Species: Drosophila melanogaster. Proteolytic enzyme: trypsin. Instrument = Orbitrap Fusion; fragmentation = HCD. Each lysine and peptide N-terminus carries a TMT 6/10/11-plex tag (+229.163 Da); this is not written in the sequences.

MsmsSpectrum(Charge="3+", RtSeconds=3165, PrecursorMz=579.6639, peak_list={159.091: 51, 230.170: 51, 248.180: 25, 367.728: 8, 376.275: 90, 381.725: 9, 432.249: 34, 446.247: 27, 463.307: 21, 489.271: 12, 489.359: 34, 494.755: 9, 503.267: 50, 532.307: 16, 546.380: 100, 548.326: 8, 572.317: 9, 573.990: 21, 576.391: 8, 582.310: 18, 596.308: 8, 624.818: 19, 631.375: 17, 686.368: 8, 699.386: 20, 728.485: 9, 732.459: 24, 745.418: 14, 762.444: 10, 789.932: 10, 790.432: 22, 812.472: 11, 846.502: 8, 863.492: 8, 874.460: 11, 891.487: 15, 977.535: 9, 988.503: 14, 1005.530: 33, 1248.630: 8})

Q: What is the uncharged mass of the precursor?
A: 1735.970 Da. Working: subtract the proton mass 1.00728 from the m/z, then multiply by 3.

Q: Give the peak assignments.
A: 376.28 (y1 +K), 489.36 (y2 +I), 546.38 (y3 +G), 732.46 (y4 +W), 846.50 (y5 +N), 762.44 (b4), 381.73 (b4++), 891.49 (b5 +E), 446.25 (b5++), 1005.53 (b6 +N), 503.27 (b6++), 596.31 (b7++ +W), 1248.63 (b8 +G), 624.82 (b8++), 532.31 (b2-NH3), 631.38 (b3-NH3), 745.42 (b4-NH3), 874.46 (b5-NH3), 988.50 (b6-NH3), 494.76 (b6-NH3++), 863.49 (a5), 977.54 (a6), 573.99 (parent-NH3+++), 159.09 (W immonium), 230.17 (tag ion)

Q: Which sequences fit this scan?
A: RYVNENWGIK
Chance of being right: 99%
Competing matches: none